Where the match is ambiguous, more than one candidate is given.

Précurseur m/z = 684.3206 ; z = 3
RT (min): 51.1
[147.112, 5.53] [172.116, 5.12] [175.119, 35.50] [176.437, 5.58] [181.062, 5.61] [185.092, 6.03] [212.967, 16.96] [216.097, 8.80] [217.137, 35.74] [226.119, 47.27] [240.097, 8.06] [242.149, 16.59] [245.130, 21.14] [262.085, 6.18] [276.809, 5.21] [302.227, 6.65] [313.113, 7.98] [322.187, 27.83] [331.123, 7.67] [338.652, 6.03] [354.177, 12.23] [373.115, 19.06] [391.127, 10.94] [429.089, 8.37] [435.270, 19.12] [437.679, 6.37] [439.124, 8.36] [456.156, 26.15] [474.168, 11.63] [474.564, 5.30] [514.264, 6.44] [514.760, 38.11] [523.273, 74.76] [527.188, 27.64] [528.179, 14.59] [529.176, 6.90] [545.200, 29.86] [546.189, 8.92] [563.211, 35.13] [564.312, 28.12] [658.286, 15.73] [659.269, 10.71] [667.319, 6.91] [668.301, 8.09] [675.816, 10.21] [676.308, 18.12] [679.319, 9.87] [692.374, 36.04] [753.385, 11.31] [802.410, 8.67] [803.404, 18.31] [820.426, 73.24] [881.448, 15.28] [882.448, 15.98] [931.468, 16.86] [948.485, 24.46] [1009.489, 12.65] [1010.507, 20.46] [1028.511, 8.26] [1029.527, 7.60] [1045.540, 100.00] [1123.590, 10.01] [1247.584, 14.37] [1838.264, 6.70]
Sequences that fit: {"ENM[Oxidation]TALQSDPQQQELFR": "99%"}
Mods: oxidation on M3 | Monoisotopic mass: 2049.9426 Da | Error: -1.3 ppm | Organism: Bos taurus | Observed mass: 2049.940 Da
Labelled peaks: 175.119 [y1], 216.097 [a2], 226.119 [internal-PQ], 242.149 [internal-LQ], 262.085 [internal-NM[Oxidation]], 313.113 [internal-QSD-H2O], 322.187 [y2], 331.123 [internal-QSD], 354.177 [internal-PQQ], 373.115 [b3-H2O], 391.127 [b3], 435.270 [y3], 474.168 [b4-H2O], 514.264 [y8-H2O++], 514.760 [y8-NH3++], 523.273 [y8++], 545.200 [b5-H2O], 546.189 [b5-NH3], 563.211 [b5], 564.312 [y4], 658.286 [b6-H2O], 659.269 [b6-NH3], 679.319 [y11-H2O++], 692.374 [y5], 802.410 [y6-H2O], 803.404 [y6-NH3], 820.426 [y6], 931.468 [y7-NH3], 948.485 [y7], 1028.511 [y8-NH3], 1045.540 [y8]

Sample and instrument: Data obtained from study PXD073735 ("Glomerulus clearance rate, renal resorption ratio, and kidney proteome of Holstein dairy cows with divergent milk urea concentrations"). Taxon: Bos taurus. Conditions of this sample: strain: German Holstein; material: kidney cortex and medulla; medium: total mixed ration, 15% crude protein. Proteins were subjected to digestion with trypsin. Instrument of acquisition: Q Exactive HF.